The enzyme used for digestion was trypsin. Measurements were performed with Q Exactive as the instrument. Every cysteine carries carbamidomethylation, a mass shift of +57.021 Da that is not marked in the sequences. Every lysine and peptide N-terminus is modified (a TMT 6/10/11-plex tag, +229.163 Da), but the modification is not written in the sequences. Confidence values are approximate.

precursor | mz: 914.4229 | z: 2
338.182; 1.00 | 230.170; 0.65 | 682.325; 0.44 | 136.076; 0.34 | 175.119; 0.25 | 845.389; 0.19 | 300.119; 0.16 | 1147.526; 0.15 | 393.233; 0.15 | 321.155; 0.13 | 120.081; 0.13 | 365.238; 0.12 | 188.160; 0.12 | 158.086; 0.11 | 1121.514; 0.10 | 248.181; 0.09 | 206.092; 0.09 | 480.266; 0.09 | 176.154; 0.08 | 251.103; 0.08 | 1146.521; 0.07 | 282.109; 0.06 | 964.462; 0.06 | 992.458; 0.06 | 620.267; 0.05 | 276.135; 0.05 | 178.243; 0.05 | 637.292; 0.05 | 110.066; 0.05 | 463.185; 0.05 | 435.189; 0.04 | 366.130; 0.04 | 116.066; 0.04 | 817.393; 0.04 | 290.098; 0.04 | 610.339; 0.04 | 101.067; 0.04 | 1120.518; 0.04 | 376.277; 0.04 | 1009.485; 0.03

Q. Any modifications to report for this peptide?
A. None to report.

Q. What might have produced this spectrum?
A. YSSDYFQAPSDYR (confidence 0.99)

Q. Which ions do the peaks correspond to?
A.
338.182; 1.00 [y2+] | 230.170; 0.65 [tag ion] | 682.325; 0.44 [b4+] | 136.076; 0.34 [immonium Y] | 175.119; 0.25 [y1+] | 845.389; 0.19 [b5+] | 300.119; 0.16 [internal-PSD] | 1147.526; 0.15 [unassigned] | 393.233; 0.15 [b1+] | 321.155; 0.13 [y2-NH3+] | 120.081; 0.13 [immonium F] | 365.238; 0.12 [a1+] | 188.160; 0.12 [unassigned] | 158.086; 0.11 [unassigned] | 1121.514; 0.10 [unassigned] | 248.181; 0.09 [unassigned] | 206.092; 0.09 [unassigned] | 480.266; 0.09 [b2+] | 176.154; 0.08 [unassigned] | 251.103; 0.08 [unassigned] | 1146.521; 0.07 [y9+] | 282.109; 0.06 [internal-PSD-H2O] | 964.462; 0.06 [a6+] | 992.458; 0.06 [b6+] | 620.267; 0.05 [y5-NH3+] | 276.135; 0.05 [internal-FQ] | 178.243; 0.05 [unassigned] | 637.292; 0.05 [y5+] | 110.066; 0.05 [unassigned] | 463.185; 0.05 [internal-PSDY] | 435.189; 0.04 [unassigned] | 366.130; 0.04 [internal-SDY] | 116.066; 0.04 [unassigned] | 817.393; 0.04 [a5+] | 290.098; 0.04 [internal-SSD] | 610.339; 0.04 [unassigned] | 101.067; 0.04 [unassigned] | 1120.518; 0.04 [b7+] | 376.277; 0.04 [unassigned] | 1009.485; 0.03 [unassigned]

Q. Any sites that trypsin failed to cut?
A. Missed cleavages: none.

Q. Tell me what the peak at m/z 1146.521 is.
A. At m/z 1146.521 the ion is y9+, which denotes the last 9 residues (YFQAPSDYR), charge 1+.

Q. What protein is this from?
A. Galectin-3-binding protein (LGALS3BP, Q08380), residues 442 to 454.